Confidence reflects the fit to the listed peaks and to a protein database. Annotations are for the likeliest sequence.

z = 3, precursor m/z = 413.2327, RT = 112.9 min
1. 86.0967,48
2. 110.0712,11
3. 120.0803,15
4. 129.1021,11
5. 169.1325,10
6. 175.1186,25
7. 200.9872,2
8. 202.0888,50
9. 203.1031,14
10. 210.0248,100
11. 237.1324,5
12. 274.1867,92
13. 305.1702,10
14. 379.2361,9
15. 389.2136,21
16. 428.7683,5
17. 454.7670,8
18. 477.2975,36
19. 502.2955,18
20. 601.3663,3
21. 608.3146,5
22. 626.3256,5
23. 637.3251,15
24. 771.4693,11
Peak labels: 175.1186 = y_1, 274.1867 = y_2, 389.2136 = y_3, 502.2955 = y_4, 601.3663 = y_5, 771.4693 = y_7, 454.7670 = y_8^2, 637.3251 = b_6, 203.1031 = a_2, 237.1324 = internal VH, 86.0967 = Imm-L/I, 110.0712 = Imm-H
Proposed sequence: TEVHGLVLDVR
Reliability: likely
Other candidates: TEVHGLVIDVR, long shot
The I/L forms fit the peaks equally well.

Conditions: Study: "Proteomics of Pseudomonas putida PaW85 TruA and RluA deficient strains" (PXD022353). Organism: Pseudomonas putida KT2440. Sample details: strain: PaW85 (KT2440 isogenic); material: whole cells; genotype: wild type; medium: M9 glucose + casamino acids; time: mid-log phase. The protein sample was treated with trypsin for digestion. Mass spectrometer used: LTQ Orbitrap XL.